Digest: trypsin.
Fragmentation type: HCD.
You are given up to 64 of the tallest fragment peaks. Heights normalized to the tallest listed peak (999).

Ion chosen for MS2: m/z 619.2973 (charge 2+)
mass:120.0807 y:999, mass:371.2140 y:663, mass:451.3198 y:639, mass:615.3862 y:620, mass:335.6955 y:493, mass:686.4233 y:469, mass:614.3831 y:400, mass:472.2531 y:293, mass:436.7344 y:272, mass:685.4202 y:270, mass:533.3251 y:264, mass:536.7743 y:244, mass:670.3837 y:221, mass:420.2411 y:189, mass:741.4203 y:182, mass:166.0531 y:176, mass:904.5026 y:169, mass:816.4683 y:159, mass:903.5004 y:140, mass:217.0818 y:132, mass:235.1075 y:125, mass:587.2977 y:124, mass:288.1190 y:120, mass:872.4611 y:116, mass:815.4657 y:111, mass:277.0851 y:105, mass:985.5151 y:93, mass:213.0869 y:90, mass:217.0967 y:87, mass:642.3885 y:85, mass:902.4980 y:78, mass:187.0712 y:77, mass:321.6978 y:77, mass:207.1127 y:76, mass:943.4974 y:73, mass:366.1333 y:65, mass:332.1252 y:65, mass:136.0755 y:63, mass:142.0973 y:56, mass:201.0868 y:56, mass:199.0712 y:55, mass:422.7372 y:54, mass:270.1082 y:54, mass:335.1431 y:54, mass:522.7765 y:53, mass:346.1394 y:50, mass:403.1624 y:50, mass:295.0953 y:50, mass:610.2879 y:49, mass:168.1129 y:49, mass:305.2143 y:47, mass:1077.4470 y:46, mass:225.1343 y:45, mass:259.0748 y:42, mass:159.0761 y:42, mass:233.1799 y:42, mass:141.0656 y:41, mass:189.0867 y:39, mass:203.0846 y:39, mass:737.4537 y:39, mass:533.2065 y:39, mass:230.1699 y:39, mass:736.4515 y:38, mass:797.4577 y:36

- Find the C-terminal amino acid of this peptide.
  M, methionine.

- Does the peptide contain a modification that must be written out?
  The answer is yes: a TMTpro tag on the N-terminus and oxidation on M8.

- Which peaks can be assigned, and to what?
  166.0531: y1; 295.0953: y2; 366.1333: y3; 420.2411: b1; 533.3251: b2; 670.3837: b3; 741.4203: b4; 371.2140: b4^2; 872.4611: b5; 436.7344: b5^2; 943.4974: b6; 472.2531: b6^2; 536.7743: b7^2; 277.0851: y2-H2O; 642.3885: a3; 587.2977: precursor-CH4SO^2; 610.2879: precursor-H2O^2; 332.1252: int(MAE); 403.1624: int(AMAE); 305.2143: whole tag

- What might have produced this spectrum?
  (+304.21)-DLHAMAEM(+15.99), very strong

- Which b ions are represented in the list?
  b1, b2, b3, b4, b5, b6 and b7.